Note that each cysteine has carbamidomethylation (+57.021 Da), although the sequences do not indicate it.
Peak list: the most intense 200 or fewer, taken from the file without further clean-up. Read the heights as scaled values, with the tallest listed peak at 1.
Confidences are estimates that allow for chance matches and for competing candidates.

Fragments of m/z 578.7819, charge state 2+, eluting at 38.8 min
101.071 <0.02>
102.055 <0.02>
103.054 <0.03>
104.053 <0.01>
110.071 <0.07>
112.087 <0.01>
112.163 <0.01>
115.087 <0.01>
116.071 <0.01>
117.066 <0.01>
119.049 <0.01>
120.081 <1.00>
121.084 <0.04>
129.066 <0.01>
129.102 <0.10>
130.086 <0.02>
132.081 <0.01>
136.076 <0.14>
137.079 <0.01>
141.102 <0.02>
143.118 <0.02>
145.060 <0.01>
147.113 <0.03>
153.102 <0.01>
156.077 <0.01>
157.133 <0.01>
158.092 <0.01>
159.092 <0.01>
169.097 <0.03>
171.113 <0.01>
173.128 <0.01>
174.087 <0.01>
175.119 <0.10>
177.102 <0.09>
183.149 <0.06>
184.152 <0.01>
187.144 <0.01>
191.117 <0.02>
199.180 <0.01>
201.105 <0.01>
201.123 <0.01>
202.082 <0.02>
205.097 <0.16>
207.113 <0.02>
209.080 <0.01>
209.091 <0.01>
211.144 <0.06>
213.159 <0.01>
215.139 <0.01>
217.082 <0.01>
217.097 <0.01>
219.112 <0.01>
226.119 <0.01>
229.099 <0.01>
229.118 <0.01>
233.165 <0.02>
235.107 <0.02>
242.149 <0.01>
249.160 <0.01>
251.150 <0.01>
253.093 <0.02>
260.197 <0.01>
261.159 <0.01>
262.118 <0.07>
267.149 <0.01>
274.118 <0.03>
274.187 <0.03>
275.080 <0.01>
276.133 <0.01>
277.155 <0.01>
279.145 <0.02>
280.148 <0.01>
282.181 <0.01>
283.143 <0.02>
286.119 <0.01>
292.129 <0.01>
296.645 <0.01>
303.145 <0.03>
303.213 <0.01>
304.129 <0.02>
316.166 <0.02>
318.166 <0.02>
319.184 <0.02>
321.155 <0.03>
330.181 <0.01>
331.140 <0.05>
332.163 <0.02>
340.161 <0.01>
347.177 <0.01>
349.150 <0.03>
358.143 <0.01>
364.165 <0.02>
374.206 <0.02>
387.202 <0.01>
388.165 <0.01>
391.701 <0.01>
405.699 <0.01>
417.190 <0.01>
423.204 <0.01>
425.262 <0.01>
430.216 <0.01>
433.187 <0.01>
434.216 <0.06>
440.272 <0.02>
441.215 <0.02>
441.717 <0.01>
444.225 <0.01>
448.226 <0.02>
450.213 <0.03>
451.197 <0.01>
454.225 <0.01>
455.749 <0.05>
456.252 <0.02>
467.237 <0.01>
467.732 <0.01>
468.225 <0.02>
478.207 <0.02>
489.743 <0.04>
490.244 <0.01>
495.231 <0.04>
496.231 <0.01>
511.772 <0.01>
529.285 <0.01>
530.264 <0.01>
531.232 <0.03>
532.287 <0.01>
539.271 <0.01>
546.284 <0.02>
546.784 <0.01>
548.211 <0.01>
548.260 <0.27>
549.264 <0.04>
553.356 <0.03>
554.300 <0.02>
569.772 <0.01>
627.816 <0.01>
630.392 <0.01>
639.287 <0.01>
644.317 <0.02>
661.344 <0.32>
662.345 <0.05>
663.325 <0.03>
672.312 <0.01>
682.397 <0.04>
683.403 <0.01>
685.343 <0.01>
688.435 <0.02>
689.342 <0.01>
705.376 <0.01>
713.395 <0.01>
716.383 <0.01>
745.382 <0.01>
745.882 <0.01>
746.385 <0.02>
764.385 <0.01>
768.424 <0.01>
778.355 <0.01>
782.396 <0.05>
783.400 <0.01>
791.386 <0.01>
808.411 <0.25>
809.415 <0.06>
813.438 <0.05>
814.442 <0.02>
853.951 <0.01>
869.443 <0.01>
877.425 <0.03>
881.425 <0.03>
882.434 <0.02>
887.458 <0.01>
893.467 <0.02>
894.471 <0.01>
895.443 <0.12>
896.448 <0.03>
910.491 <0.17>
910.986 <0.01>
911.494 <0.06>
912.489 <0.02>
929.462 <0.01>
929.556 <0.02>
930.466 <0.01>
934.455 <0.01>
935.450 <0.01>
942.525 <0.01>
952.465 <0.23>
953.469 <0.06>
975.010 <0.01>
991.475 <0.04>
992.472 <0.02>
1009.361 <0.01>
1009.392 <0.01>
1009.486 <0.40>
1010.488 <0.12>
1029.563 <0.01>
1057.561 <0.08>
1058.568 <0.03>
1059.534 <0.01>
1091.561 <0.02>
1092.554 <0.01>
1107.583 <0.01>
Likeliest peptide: FGGSFLNCVR
Confidence: 99%
Other contenders: none
Formula: C51H77N15O14S | Monoisotopic mass: 1155.5495 Da | Bonds covered: 9 of 9 | Source protein: Queuosine 5'-phosphate N-glycosylase/hydrolase (QNG1, Q5T6V5) | Taxon: Homo sapiens | Neutral mass: 1155.549 Da
Annotated peaks:
175.119 → y(1)
274.187 → y(2)
434.216 → y(3)
548.260 → y(4)
661.344 → y(5)
808.411 → y(6)
895.443 → y(7)
448.226 → y(7)++
952.465 → y(8)
1009.486 → y(9)
205.097 → b(2)
262.118 → b(3)
349.150 → b(4)
158.092 → y(1)-NH3
417.190 → y(3)-NH3
531.232 → y(4)-NH3
644.317 → y(5)-NH3
791.386 → y(6)-NH3
877.425 → y(7)-H2O
934.455 → y(8)-H2O
467.732 → y(8)-H2O++
468.225 → y(8)-NH3++
991.475 → y(9)-H2O
331.140 → b(4)-H2O
478.207 → b(5)-H2O
177.102 → a(2)
321.155 → a(4)
569.772 → precursor-H2O++
117.066 → int GS-CO
145.060 → int GS
202.082 → int GGS
207.113 → int SF-CO
217.097 → int SF-H2O
233.165 → int FL-CO
235.107 → int SF
261.159 → int FL
274.118 → int GSF-H2O
275.080 → int NC
292.129 → int GSF
388.165 → int LNC
112.087 → imm. R-NH3
120.081 → imm. F
121.084 → imm. F M+1
549.264 → y(4) M+1
662.345 → y(5) M+1
809.415 → y(6) M+1
896.448 → y(7) M+1
953.469 → y(8) M+1
992.472 → y(9)-H2O M+1
1010.488 → y(9) M+1

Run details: Biological source: Homo sapiens. Sample details: material: right atrium biopsy; clinical group: mitral valve regurgitation; fraction: 6. The protein sample was treated with trypsin for digestion. Instrument and fragmentation method: Q Exactive, HCD.